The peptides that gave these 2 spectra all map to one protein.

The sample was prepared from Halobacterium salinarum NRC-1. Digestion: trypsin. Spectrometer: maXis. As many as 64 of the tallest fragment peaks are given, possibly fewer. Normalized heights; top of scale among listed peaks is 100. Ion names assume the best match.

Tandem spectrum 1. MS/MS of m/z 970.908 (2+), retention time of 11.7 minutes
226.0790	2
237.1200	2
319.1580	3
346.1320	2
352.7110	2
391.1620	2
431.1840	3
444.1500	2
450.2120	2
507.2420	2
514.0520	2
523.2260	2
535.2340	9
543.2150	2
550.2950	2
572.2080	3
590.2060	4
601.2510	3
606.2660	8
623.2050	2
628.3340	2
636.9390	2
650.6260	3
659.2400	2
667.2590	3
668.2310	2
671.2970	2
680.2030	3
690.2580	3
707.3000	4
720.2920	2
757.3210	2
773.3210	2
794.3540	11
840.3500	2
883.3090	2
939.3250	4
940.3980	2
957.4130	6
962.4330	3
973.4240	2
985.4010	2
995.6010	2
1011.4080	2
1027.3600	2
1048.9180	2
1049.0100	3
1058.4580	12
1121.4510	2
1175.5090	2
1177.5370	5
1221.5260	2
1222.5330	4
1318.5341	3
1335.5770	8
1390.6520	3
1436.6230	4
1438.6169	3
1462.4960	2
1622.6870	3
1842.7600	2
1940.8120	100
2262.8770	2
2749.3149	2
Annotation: {"y3": 319.1580, "y5": 535.2340, "y6": 606.2660, "y8": 794.3540, "y9": 957.4130, "y10": 1058.4580, "y11": 1221.5260, "y12": 1335.5770, "y13": 1436.6230, "y15²⁺": 840.3500, "b3": 391.1620, "b6": 720.2920, "b14": 1622.6870, "y4-NH3": 431.1840, "y9-NH3": 940.3980, "b11-NH3": 1318.5341, "p": 1940.8120}
Possible peptides:
* FNENTNYTYSTASEDGK: 0.99

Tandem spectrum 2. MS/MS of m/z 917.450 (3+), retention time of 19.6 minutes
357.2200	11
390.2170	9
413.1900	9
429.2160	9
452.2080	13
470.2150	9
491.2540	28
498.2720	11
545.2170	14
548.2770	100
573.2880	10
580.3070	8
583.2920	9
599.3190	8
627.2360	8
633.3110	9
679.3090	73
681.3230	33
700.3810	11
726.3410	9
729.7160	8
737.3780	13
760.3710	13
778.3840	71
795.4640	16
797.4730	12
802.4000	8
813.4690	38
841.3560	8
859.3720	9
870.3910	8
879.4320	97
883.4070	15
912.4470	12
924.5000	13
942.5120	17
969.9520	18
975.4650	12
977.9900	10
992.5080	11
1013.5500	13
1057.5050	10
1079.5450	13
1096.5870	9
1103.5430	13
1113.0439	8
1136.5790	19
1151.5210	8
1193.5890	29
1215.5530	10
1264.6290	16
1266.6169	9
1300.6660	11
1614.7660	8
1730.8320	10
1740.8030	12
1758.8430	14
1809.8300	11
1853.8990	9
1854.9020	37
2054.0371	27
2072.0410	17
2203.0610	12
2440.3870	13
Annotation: {"y3": 390.2170, "y4": 491.2540, "y5": 548.2770, "y6": 679.3090, "y7": 778.3840, "y8": 879.4320, "y9": 992.5080, "y10": 1079.5450, "y11": 1136.5790, "y12": 1193.5890, "y13": 1264.6290, "b7": 700.3810, "b8": 813.4690, "b9": 942.5120, "b10": 1013.5500, "b13": 1300.6660, "b17": 1614.7660, "b19": 1758.8430, "b22": 2072.0410, "b23": 2203.0610, "y7-H2O": 760.3710, "b8-H2O": 795.4640, "b9-H2O": 924.5000, "b11-H2O": 1096.5870, "b19-H2O": 1740.8030, "b20-H2O": 1853.8990, "b22-H2O": 2054.0371, "a19": 1730.8320}
Possible peptides:
* LVDGLTTIEATEGGEAGGSLTVMGTTNR: 0.99

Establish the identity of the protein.
Cell surface glycoprotein (csg, P0DME1).

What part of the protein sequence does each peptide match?
FNENTNYTYSTASEDGK (46-62), LVDGLTTIEATEGGEAGGSLTVMGTTNR (679-706).

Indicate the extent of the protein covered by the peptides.
The coverage comes to 45 of 852 residues, or 5%.